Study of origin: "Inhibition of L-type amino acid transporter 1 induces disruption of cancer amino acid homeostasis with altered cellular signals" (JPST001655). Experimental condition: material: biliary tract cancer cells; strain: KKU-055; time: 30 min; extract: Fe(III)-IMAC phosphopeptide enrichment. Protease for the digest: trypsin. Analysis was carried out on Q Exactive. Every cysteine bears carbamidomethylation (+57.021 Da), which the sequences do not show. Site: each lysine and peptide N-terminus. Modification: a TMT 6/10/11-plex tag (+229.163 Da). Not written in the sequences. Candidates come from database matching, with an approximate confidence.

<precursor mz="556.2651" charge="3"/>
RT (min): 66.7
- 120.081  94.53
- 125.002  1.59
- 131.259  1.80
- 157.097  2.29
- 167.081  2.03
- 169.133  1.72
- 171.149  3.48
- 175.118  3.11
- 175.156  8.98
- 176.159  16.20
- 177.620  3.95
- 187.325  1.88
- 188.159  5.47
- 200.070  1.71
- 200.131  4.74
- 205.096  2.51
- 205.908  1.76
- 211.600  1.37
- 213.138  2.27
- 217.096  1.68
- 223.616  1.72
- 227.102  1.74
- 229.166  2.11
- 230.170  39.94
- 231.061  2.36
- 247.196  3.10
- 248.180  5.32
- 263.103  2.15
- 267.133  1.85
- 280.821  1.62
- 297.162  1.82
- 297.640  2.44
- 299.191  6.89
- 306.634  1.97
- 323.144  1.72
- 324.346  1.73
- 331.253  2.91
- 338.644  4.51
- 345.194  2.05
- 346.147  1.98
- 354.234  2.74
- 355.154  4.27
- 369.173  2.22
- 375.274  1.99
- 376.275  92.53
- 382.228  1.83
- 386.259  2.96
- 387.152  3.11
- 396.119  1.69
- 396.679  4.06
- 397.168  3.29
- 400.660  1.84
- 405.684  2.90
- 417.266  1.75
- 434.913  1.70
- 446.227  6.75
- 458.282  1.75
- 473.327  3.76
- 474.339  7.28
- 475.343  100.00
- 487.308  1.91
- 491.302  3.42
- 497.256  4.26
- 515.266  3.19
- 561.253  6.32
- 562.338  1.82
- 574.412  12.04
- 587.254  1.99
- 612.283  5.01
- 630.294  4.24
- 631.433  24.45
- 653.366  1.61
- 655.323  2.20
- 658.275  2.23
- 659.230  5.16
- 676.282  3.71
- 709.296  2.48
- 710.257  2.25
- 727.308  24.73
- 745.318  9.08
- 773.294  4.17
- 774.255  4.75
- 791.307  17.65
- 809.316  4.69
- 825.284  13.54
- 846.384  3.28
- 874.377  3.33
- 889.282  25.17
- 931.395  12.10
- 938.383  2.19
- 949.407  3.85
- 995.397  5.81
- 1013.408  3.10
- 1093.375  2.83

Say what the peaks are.
376.275 is y(1); 475.343 is y(2); 574.412 is y(3); 631.433 is y(4); 397.168 is b(1); 659.230 is b(3); 774.255 is b(4); 889.282 is b(5); 1093.375 is b(7); 446.227 is b(2)-H3PO4; 561.253 is b(3)-H3PO4; 676.282 is b(4)-H3PO4; 710.257 is b(4)-CH4SO; 791.307 is b(5)-H3PO4; 825.284 is b(5)-CH4SO; 938.383 is b(6)-H3PO4; 995.397 is b(7)-H3PO4; 369.173 is a(1); 157.097 is internal GV; 205.096 is internal FG; 231.061 is internal DD; 263.103 is internal DF; 120.081 is F immonium; 230.170 is intact tag

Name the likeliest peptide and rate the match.
  S[Phospho]M[Oxidation]DDDFGVVK [99%]

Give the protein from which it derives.
Segment polarity protein dishevelled homolog DVL-3 (DVL3, Q92997), residues 48 to 57.

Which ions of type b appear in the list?
b1, b3, b4, b5 and b7.